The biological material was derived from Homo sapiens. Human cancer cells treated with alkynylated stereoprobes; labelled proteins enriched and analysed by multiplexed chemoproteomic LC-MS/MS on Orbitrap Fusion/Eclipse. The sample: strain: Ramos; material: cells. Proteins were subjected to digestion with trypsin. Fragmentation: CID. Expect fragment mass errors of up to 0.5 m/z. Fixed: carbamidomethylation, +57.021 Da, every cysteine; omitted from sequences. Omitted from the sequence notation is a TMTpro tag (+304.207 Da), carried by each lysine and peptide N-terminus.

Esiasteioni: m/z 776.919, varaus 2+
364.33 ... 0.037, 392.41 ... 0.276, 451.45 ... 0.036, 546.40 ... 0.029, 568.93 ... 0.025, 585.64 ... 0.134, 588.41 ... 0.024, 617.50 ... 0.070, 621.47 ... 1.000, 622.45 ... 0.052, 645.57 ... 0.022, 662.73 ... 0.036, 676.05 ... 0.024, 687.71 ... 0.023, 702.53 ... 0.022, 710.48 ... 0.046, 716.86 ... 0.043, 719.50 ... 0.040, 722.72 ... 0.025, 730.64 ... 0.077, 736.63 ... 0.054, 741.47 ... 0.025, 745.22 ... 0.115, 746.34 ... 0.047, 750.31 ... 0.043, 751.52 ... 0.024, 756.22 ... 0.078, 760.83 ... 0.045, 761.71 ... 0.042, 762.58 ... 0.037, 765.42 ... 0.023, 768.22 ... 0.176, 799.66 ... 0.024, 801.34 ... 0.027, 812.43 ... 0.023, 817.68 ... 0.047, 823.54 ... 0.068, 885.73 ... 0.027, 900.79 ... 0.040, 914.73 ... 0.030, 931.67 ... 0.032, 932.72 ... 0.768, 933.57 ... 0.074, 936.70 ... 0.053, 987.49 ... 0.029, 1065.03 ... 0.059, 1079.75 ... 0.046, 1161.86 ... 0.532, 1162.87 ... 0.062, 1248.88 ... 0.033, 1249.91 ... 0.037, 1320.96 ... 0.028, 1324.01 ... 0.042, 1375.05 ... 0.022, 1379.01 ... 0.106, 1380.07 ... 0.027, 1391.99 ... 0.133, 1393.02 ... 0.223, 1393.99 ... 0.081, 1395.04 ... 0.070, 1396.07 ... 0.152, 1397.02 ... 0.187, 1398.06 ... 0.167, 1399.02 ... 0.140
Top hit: SPQLSDFGLER (0.99)
Modifications: only the fixed ones | Chemical formula: C62[13C]7H110N16[15N]2O22 | Calculated mass: 1551.8218 Da | Bond coverage: 8 of 10 | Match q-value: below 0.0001 | Protein: Spindle and kinetochore-associated protein 3 (SKA3, Q8IX90) | Residues: 155-165 | Protein's organism: Homo sapiens
Marked peaks: y5 621.47 | y6 736.63 | y7 823.54 | y8 936.70 | y10 1161.86 | b1 392.41 | b3 617.50 | b4 730.64 | b5 817.68 | b6 932.72 | b7 1079.75 | b9 1249.91 | b10 1379.01 | y6-NH3 719.50 | b5-H2O 799.66 | b6-H2O 914.73 | a1 364.33 | prec-H2O²⁺ 768.22 | y5 M+1 622.45 | b6 M+1 933.57 | y10 M+1 1162.87 | b10 M+1 1380.07